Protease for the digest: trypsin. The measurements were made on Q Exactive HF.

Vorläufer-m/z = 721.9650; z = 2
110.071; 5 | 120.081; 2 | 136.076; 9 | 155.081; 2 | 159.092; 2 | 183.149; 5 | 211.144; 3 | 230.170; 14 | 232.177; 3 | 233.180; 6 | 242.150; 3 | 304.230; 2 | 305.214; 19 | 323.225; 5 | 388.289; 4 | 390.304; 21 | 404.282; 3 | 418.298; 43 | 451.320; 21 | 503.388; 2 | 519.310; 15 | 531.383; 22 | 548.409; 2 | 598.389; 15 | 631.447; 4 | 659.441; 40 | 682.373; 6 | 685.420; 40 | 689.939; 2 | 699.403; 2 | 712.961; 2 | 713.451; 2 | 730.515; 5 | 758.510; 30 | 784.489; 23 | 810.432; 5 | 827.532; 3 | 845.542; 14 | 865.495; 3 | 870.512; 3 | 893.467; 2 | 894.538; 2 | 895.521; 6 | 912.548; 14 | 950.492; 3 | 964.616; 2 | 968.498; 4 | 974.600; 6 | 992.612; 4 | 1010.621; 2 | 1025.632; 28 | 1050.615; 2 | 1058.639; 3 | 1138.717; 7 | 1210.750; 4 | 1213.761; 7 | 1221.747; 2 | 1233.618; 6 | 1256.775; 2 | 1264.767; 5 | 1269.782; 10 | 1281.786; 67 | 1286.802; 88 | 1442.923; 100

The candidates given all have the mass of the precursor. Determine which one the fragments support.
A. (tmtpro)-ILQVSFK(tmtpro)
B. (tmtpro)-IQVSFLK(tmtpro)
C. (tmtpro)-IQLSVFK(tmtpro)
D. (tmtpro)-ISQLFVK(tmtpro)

A, namely (tmtpro)-ILQVSFK(tmtpro). Matches among the b and y ions: 12 for A, 4 for B, 8 for C and 4 for D.

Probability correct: 0.99
Fragment matches: 451.320 (y1+), 598.389 (y2+), 685.420 (y3+), 784.489 (y4+), 912.548 (y5+), 1025.632 (y6+), 418.298 (b1+), 531.383 (b2+), 659.441 (b3+), 758.510 (b4+), 845.542 (b5+), 992.612 (b6+), 894.538 (y5-H2O+), 895.521 (y5-NH3+), 827.532 (b5-H2O+), 974.600 (b6-H2O+), 390.304 (a1+), 503.388 (a2+), 631.447 (a3+), 730.515 (a4+), 964.616 (a6+), 712.961 (precursor-H2O++), 713.451 (precursor-NH3++), 1442.923 (precursor+), 242.150 (internal LQ), 120.081 (immonium F), 305.214 (cleaved tag)